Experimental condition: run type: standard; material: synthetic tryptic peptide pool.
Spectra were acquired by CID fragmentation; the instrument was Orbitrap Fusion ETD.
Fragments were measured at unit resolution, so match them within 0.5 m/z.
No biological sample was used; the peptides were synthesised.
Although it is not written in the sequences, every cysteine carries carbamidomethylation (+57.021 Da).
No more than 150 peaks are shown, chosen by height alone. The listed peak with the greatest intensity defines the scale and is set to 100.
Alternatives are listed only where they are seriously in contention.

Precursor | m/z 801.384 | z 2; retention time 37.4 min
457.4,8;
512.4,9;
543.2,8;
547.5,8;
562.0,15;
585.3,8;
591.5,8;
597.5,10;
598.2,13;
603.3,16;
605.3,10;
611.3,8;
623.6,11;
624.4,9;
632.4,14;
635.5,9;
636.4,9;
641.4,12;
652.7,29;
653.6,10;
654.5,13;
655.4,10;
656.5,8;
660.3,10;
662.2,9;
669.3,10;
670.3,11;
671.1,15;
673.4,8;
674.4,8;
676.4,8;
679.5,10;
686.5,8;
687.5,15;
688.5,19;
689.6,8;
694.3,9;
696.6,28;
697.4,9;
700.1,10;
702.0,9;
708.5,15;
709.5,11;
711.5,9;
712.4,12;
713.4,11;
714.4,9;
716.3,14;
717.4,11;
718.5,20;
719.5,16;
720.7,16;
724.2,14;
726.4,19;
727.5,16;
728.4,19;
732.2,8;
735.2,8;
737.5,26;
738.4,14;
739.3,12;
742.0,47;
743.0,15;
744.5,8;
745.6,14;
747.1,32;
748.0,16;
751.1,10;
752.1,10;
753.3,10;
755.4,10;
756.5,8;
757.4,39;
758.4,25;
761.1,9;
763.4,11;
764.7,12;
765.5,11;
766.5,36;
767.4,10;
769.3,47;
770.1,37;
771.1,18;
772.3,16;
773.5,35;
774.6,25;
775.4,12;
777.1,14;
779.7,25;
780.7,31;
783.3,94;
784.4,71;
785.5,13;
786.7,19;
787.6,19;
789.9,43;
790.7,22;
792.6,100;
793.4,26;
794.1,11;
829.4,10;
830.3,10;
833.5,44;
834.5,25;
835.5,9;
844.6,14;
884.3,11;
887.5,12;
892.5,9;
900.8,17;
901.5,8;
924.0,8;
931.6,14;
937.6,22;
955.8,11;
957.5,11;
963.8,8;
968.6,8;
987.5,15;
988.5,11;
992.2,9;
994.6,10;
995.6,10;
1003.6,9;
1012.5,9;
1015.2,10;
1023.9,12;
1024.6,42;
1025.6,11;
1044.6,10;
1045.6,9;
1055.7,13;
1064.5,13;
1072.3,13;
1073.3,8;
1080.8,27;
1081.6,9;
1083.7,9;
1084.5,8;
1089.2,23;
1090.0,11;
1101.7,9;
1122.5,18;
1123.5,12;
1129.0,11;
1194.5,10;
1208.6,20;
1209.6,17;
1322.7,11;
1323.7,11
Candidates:
1. LLLLHGADPDYNCT 0.99
Modified residues: only the fixed ones | Intensity explained: 14% | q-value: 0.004 | Order not shown by the fragments: L1-H5, G6-A7, P9-Y11
Peaks accounted for:
792.6	precursor-H2O^2
769.3	y6
742.0	b13^2
833.5	b8
834.5	b8 iso1
1208.6	b11
718.5	b7
1209.6	b11 iso1
1322.7	b12
884.3	y7
1012.5	y9